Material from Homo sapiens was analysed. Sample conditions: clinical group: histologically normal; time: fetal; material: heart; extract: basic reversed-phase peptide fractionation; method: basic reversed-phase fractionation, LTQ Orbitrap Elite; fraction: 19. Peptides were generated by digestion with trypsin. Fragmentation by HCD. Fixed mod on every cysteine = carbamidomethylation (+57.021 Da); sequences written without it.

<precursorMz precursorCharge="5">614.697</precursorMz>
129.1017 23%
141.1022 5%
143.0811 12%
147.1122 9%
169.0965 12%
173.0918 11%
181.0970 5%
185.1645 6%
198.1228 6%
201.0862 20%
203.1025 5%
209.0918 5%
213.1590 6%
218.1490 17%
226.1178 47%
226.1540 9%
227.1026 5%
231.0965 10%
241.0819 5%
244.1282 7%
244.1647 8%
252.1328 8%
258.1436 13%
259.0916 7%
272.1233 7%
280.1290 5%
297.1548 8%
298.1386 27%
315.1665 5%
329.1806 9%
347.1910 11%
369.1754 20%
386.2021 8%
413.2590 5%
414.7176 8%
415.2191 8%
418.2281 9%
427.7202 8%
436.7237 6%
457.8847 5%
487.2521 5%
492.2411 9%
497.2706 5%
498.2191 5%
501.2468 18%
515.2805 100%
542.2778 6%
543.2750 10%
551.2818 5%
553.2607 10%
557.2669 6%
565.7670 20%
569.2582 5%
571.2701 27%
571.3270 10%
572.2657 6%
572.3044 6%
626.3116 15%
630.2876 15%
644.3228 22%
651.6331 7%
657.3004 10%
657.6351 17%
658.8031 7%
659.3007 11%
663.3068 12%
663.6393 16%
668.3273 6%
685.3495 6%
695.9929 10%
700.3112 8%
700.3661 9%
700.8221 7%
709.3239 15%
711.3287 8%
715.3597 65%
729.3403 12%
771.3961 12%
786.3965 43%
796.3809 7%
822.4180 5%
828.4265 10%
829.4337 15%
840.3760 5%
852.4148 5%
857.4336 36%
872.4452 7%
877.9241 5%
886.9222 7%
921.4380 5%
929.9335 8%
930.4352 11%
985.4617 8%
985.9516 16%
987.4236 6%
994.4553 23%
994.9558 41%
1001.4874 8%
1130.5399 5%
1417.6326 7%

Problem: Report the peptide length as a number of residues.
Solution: A total of 30 residues.

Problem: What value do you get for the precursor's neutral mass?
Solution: The neutral mass is 3068.449 Da, from (m/z − 1.00728) × 5.

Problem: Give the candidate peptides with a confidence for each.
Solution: DKKAEGAATEEEGTPKESEPQAAAEPAEAK (confidence 0.98)

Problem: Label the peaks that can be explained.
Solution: 147.11 y1 | 218.15 y2 | 347.19 y3 | 418.23 y4 | 515.28 y5 | 258.14 y5 2+ | 644.32 y6 | 715.36 y7 | 786.40 y8 | 857.43 y9 | 244.13 b2 | 572.30 b5 | 315.17 b6 2+ | 700.37 b7 | 771.40 b8 | 386.20 b8 2+ | 872.45 b9 | 436.72 b9 2+ | 1001.49 b10 | 501.25 b10 2+ | 565.77 b11 2+ | 630.29 b12 2+ | 658.80 b13 2+ | 1417.63 b14 | 709.32 b14 2+ | 929.93 b18 2+ | 994.46 b19 2+ | 663.31 b19 3+ | 129.10 y1-H2O | 329.18 y3-H2O | 497.27 y5-H2O | 626.31 y6-H2O | 226.12 b2-H2O | 227.10 b2-NH3 | 427.72 b9-H2O 2+ | 492.24 b10-H2O 2+ | 700.31 b14-H2O 2+ | 141.10 int PA-CO | 143.08 int AA | 169.10 int PA | 173.09 int AT | 201.09 int AE | 203.10 int TE-CO | 226.15 int PK | 231.10 int TE | 241.08 int EE-H2O | 259.09 int EE | 272.12 int AAE | 280.13 int AEP-H2O | 297.15 int PQA | 298.14 int AEP | 369.18 int AAEP | 571.27 int PKESE | 668.33 int PKESEP | 659.30 b13 2+ iso1 | 663.64 b19 3+ iso1 | 930.44 b18 2+ iso1 | 994.96 b19 2+ iso1

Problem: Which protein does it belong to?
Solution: Brain acid soluble protein 1 (BASP1, P80723), residues 23 to 52.

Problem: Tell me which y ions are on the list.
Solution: y1, y2, y3, y4, y5, y6, y7, y8 and y9.